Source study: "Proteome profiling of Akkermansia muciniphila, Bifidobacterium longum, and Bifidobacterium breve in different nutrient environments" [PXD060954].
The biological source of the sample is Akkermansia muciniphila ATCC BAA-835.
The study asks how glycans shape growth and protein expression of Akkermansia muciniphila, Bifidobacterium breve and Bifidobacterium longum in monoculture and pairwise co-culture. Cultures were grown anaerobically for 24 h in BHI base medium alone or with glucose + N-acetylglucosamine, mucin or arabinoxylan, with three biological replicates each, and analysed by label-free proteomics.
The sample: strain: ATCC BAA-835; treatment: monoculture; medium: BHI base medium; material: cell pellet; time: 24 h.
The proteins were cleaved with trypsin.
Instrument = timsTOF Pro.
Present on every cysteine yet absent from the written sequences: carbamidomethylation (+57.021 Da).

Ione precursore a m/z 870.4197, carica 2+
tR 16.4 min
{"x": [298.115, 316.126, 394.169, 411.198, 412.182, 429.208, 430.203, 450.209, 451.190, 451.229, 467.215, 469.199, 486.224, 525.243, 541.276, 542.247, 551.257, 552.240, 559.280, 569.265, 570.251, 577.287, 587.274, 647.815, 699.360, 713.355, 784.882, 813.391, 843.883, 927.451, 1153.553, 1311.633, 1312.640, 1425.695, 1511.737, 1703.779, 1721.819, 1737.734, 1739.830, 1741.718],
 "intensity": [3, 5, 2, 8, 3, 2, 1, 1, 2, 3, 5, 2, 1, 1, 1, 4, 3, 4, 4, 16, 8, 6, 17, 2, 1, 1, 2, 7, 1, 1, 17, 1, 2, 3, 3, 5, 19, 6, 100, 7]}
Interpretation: NGGSIGTPGSVAYQFER
ID confidence: 99%
Modifications: none
Formula: C75H114N22O26
Precursor error: -1.5 ppm
Matched intensity: 75%
Backbone bonds with an ion: 8 of 16
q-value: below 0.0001
Precursor neutral mass: 1738.825 Da
Annotated peaks: 451.23 -> y3, 813.39 -> y6, 1153.55 -> y10, 577.29 -> y10(2+), 1311.63 -> y12, 1511.74 -> y14, 784.88 -> y15(2+), 316.13 -> b4, 429.21 -> b5, 486.22 -> b6, 587.27 -> b7, 927.45 -> b11, 647.82 -> y12-17(2+), 298.12 -> b4-18, 411.20 -> b5-18, 412.18 -> b5-17, 469.20 -> b6-17, 569.27 -> b7-18, 570.25 -> b7-17, 559.28 -> a7, 1739.83 -> p, 1312.64 -> y12 13C